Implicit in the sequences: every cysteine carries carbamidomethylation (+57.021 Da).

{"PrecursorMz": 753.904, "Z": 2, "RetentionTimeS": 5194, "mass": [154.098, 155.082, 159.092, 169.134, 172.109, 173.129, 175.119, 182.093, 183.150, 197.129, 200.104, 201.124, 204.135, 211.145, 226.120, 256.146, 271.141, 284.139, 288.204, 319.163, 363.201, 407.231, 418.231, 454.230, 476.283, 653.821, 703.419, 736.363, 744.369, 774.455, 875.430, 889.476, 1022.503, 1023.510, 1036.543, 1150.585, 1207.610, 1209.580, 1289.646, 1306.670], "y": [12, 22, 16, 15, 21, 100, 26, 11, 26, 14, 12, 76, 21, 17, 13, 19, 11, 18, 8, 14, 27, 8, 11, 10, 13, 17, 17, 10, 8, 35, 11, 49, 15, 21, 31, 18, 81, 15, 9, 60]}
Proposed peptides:
  TVVGNFDANLISTR [0.90]
PTMs: none
Bond coverage: 10 of 13
Stretches of unproven order: T1-V2, N9-L10, S12-T13
Ion assignments: 173.129 a2; 175.119 y1; 201.124 b2; 271.141 internal-VGN; 363.201 y3; 454.230 b5-NH3; 476.283 y4; 703.419 y6; 774.455 y7; 889.476 y8; 1036.543 y9; 1150.585 y10; 1207.610 y11; 1289.646 y12-NH3; 1306.670 y12

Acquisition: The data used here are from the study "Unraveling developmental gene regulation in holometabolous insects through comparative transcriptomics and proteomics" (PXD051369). The material is from Bombyx mori. Digestion protease: trypsin. Acquired on Orbitrap Exploris 480 with HCD.